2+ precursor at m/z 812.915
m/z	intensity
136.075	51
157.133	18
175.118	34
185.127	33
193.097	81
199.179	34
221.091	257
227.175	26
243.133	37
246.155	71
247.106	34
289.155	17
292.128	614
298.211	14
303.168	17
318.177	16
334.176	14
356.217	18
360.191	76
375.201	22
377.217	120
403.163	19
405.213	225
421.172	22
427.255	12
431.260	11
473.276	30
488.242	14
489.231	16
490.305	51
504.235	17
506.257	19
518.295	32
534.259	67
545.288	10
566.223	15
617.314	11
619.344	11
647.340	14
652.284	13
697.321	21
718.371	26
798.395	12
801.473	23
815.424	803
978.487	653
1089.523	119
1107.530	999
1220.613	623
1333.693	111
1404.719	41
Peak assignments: 175.118: y1 +R, 246.155: y2 +A, 375.201: y3 +E, 504.235: y4 +E, 718.371: y6 +TL, 815.424: y7 +P, 978.487: y8 +Y, 1107.530: y9 +E, 1220.613: y10 +I, 1333.693: y11 +L, 1404.719: y12 +A, 221.091: b2 +GY, 292.128: b3 +A, 405.213: b4 +L, 518.295: b5 +I, 647.340: b6 +E, 798.395: y7-NH3, 1089.523: y9-H2O, 193.097: a2, 377.217: a4, 619.344: a6, 157.133: int AL-CO, 185.127: int AL, 199.179: int LI-CO, 227.175: int LI, 243.133: int IE, 298.211: int ALI, 356.217: int LIE, 427.255: int ALIE, 136.075: Imm-Y
Match: GYALIEYPTLEEAR [99%]
Modified residues: none; Molecular formula: C74H113N17O24; Calculated monoisotopic mass: 1623.8144 Da; Intensity explained: 91%; Bonds covered: 11 of 13; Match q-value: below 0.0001; Protein: RRM domain-containing protein (SMACR_02945, A0A8S8ZZM1); Organism: Sordaria macrospora; Observed mass: 1623.815 Da

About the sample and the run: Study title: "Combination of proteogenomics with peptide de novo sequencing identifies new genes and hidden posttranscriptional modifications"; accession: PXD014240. The sample comes from Sordaria macrospora. Conditions of this sample: strain: R19027 (wild type); genotype: wild type; genome: PRJNA391581; material: mycelium; time: 7 days; medium: BMM liquid medium; method: trypsin digestion, pH 8. The proteins were cleaved with trypsin.